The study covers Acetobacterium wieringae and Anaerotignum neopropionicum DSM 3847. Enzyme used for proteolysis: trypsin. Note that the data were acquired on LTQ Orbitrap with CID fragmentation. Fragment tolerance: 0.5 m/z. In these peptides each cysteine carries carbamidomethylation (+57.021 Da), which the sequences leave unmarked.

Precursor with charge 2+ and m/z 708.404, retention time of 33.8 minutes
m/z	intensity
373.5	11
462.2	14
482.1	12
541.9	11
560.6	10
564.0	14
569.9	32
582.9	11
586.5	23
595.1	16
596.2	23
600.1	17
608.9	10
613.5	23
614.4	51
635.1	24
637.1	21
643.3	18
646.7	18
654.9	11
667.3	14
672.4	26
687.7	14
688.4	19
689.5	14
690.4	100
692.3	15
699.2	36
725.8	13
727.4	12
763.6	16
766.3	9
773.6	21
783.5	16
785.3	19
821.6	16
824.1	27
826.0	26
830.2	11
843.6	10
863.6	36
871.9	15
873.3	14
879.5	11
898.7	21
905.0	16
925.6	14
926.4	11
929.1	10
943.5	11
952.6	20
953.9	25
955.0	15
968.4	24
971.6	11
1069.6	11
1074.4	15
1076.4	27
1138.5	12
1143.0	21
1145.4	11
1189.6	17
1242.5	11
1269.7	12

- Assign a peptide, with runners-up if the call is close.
  ILIGEVTEVDVTK (95%)

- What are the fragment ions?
  462.2 y4
672.4 y6-H2O
690.4 y6
699.2 precursor-H2O^2+
1069.6 b10
1076.4 y10
1189.6 y11
1269.7 b12

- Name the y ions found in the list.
  y4, y6, y10 and y11.